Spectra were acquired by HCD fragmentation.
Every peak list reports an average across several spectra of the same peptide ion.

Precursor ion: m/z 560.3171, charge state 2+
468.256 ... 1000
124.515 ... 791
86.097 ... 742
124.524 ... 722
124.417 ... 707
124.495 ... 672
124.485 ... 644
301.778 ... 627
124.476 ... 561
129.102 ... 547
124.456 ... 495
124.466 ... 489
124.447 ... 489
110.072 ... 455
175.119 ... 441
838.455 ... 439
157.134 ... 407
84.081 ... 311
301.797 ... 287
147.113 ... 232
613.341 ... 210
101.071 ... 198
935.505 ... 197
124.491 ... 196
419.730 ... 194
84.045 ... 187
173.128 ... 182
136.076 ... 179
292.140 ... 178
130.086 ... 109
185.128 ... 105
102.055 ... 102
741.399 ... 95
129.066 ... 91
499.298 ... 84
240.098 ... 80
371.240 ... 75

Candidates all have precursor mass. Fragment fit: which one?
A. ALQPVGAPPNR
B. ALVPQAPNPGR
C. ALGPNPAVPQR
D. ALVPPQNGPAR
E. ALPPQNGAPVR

It's E: ALPPQNGAPVR. Ion types: b and y; matched: 4 for A, 4 for B, 5 for C, 4 for D and 10 for E.

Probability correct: 99%
Peak assignments: Q-17 immonium 84.05, L/I immonium 86.10, Q immonium 101.07, a2 157.13, y1 175.12, b2 185.13, y3 371.24, y8(2+) 419.73, y9(2+) 468.26, y5 499.30, y6 613.34, y7 741.40, y8 838.46, y9 935.51